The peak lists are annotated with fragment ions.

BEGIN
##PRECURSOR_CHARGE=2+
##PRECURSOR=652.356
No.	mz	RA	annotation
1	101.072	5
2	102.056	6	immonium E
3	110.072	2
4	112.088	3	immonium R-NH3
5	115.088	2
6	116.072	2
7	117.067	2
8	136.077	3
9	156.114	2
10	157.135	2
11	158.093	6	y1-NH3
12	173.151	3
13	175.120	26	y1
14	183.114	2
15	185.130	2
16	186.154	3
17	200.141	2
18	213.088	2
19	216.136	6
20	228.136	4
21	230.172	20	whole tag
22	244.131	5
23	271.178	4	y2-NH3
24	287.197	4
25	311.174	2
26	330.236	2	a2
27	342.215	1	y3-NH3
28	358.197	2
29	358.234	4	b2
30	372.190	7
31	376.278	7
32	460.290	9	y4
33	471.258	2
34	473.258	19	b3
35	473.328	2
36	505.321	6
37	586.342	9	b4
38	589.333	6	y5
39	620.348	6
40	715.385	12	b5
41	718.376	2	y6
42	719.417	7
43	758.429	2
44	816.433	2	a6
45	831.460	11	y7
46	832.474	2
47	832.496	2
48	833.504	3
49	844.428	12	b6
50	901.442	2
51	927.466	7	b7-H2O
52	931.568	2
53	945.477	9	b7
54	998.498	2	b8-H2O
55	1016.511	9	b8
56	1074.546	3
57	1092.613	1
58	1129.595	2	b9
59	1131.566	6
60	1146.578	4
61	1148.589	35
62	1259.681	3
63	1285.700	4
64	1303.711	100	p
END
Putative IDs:
#1 (tmt)-GADIEETALR (almost certain, 99%)
Formula: C52[13C]4H95N14[15N]O20; Matched intensity: 64%; Bonds covered: 8 of 9; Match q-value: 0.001; From protein: Ribonuclease E (cafA2, Q0K8K8); Location: 310-319; Order not shown by the fragments: G1-A2

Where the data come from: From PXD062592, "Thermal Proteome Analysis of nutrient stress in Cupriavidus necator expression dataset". This one is from Cupriavidus necator H16. Conditions of this sample: strain: H16; material: cells. Cleaved with trypsin. The mass spectrometer was Q Exactive. The peak lists were processed by MaxQuant, which moves fragments of known charge to their 1+ m/z.